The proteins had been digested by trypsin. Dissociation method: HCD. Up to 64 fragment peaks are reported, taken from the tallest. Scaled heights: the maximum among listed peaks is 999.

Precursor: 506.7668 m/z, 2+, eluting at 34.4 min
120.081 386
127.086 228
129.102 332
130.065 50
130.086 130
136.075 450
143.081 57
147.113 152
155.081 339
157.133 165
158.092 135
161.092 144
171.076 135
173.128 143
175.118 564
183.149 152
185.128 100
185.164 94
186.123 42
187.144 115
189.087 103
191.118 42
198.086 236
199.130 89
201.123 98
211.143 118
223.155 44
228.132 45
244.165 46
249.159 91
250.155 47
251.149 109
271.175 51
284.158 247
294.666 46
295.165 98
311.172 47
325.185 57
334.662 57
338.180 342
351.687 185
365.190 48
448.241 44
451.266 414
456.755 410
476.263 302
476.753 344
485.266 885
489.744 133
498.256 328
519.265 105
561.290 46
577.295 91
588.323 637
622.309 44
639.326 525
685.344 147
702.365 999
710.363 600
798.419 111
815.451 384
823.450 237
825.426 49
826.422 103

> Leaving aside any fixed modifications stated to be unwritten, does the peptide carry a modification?
Yes, it is modified: carbamylation on the N-terminus.

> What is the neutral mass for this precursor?
1011.519 Da, the result of (m/z minus 1.00728) times 2.

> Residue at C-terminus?
Arginine (R).

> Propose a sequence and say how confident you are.
(+43.01)-GPLNHLYR (confidence 0.99)

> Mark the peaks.
175.118 y_1 +R | 338.180 y_2 +Y | 451.266 y_3 +L | 588.323 y_4 +H | 294.666 y_4(2+) | 702.365 y_5 +N | 351.687 y_5(2+) | 815.451 y_6 +L | 456.755 y_7(2+) +P | 198.086 b_2 +(+43.01)-GP | 311.172 b_3 +L | 158.092 y_1-NH3 | 685.344 y_5-NH3 | 798.419 y_6-NH3 | 448.241 y_7-NH3(2+) | 498.256 p-NH3(2+) | 183.149 int. PL-CO | 211.143 int. PL | 223.155 int. HL-CO | 228.132 int. LN | 251.149 int. HL | 325.185 int. PLN | 365.190 int. LNH | 136.075 imm. Y
Probable second peptide in the scan: STLAYGMLR, 2+, precursor 506.27. Ions: 189.087 b_2 | 476.263 y_4 | 639.326 y_5 | 710.363 y_6 | 823.450 y_7